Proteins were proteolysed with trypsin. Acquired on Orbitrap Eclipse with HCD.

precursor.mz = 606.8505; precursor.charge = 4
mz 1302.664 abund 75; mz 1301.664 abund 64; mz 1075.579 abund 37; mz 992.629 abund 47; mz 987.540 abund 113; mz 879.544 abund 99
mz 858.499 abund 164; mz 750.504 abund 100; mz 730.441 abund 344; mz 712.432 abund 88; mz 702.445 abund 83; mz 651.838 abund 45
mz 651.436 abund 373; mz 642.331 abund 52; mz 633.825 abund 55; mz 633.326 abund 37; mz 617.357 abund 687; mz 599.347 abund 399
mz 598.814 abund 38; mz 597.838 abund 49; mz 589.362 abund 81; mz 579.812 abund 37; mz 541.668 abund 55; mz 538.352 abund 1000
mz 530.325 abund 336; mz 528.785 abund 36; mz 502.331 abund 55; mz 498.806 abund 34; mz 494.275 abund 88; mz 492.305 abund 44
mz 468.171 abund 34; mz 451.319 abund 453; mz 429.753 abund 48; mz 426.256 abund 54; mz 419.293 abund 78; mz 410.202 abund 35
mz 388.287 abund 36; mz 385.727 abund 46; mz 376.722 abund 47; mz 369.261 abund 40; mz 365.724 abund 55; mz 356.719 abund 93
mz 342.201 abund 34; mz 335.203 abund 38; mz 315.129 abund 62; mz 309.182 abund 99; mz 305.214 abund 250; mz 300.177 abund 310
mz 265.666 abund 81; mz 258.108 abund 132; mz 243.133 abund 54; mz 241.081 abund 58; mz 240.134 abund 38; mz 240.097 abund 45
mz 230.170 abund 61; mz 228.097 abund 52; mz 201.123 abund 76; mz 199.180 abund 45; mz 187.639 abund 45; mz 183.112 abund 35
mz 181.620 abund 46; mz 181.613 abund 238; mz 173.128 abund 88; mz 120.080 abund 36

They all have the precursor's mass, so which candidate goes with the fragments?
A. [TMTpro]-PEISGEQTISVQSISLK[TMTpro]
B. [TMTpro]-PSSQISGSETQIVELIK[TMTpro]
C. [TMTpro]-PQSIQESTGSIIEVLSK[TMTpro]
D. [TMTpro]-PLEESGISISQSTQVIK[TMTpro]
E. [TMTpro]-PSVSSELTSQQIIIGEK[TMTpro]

Option C: [TMTpro]-PQSIQESTGSIIEVLSK[TMTpro]. The b and y ions that match come to 2 for A, 1 for B, 11 for C, 1 for D and 1 for E.

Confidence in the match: 99%
Marked peaks: int SI-CO 173.128, int SI-H2O 183.112, int SI 201.123, int QE-H2O 240.097, int IE 243.133, int QE 258.108, cleaved tag 305.214, int IEV 342.201, y1 451.319, a2 502.331, b2 530.325, y2 538.352, a3 589.362, b3-H2O 599.347, b3 617.357, y3 651.436, a4 702.445, b4-H2O 712.432, b4 730.441, y4 750.504, b5 858.499, y5 879.544, b6 987.540, y6 992.629, b10-H2O 1301.664, b10-H2O isotope 1302.664